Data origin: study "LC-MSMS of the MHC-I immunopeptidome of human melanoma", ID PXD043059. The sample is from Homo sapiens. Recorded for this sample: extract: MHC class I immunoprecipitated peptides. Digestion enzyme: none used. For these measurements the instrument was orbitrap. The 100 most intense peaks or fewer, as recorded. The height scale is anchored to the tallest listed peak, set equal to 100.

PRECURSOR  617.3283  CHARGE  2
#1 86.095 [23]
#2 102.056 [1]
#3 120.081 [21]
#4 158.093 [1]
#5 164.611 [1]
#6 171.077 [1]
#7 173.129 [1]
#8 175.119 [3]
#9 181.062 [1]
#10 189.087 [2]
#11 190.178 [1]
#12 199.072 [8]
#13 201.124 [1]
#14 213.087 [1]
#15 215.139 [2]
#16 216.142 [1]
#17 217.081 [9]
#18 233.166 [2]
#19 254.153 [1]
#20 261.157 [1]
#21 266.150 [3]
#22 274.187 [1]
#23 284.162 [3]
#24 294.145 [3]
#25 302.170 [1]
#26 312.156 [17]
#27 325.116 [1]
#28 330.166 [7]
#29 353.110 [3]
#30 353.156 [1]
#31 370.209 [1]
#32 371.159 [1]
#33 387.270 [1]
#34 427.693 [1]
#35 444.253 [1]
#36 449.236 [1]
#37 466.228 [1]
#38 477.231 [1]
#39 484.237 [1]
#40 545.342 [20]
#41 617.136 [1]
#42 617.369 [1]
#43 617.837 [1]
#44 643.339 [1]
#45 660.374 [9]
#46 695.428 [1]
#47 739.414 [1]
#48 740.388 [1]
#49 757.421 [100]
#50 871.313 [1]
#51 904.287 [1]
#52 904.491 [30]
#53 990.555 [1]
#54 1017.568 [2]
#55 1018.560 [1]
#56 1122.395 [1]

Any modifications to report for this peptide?
No, there is none to report.

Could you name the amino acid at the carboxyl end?
Arginine [R].

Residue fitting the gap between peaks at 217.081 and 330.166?
The spacing comes out at 113.085. That corresponds to leucine or isoleucine (L/I), residue mass 113.084.

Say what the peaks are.
175.119 (y1 +R), 274.187 (y2 +V), 387.270 (y3 +I), 545.342 (y5 +GT), 660.374 (y6 +D), 757.421 (y7 +P), 904.491 (y8 +F), 1017.568 (y9 +I), 217.081 (b2 +ES), 330.166 (b3 +I), 477.231 (b4 +F), 158.093 (y1-NH3), 643.339 (y6-NH3), 739.414 (y7-H2O), 740.388 (y7-NH3), 370.209 (y7-H2O 2+), 199.072 (b2-H2O), 312.156 (b3-H2O), 102.056 (a1), 189.087 (a2), 302.170 (a3), 173.129 (int. SI-CO), 201.124 (int. SI), 213.087 (int. PD), 215.139 (int. TI), 371.159 (int. PDGT), 484.237 (int. PDGTI), 86.095 (immonium L/I), 120.081 (immonium F), 216.142 (int. TI M+1)

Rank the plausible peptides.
{"ESIFPDGTIVR": "99%"}

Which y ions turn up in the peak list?
y1, y2, y3, y5, y6, y7, y8 and y9.